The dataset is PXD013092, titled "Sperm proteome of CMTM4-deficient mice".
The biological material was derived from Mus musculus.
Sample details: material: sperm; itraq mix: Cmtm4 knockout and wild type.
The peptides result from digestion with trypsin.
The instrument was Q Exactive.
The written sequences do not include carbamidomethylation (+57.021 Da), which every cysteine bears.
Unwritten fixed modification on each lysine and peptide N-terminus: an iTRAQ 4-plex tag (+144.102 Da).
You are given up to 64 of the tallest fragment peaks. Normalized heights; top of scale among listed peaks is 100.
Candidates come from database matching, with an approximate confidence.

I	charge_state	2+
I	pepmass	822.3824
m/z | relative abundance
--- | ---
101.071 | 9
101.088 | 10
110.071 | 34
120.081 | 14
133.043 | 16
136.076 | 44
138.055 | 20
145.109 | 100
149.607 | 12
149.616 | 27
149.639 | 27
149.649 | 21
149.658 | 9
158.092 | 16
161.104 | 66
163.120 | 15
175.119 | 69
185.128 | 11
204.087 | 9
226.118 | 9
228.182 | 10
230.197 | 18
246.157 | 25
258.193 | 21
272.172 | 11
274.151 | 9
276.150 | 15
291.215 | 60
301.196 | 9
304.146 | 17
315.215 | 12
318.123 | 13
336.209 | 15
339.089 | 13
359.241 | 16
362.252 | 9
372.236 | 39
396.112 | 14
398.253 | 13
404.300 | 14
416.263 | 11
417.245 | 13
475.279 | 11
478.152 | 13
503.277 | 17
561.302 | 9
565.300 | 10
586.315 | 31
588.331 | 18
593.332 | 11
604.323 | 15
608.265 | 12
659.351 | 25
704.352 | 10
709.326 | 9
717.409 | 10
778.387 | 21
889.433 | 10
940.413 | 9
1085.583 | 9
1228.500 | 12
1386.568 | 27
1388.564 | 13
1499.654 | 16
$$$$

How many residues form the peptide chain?
12 residues in total.

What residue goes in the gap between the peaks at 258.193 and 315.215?
They sit 57.022 apart, and that matches glycine (G) (residue mass 57.021).

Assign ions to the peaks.
101.07 is imm. Q; 120.08 is imm. F; 133.04 is imm. C(cam); 145.11 is intact tag; 158.09 is y1-NH3; 175.12 is y1; 230.20 is a1; 258.19 is b1; 315.22 is b2; 318.12 is y2-NH3; 398.25 is b3-H2O; 416.26 is b3; 478.15 is y3-NH3; 608.27 is y4; 704.35 is b5; 889.43 is b7; 940.41 is y7; 1228.50 is y9; 1386.57 is y11

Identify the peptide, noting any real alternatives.
IGTCQANFLCCR
How sure: confident

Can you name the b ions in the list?
b1, b2, b3, b5 and b7.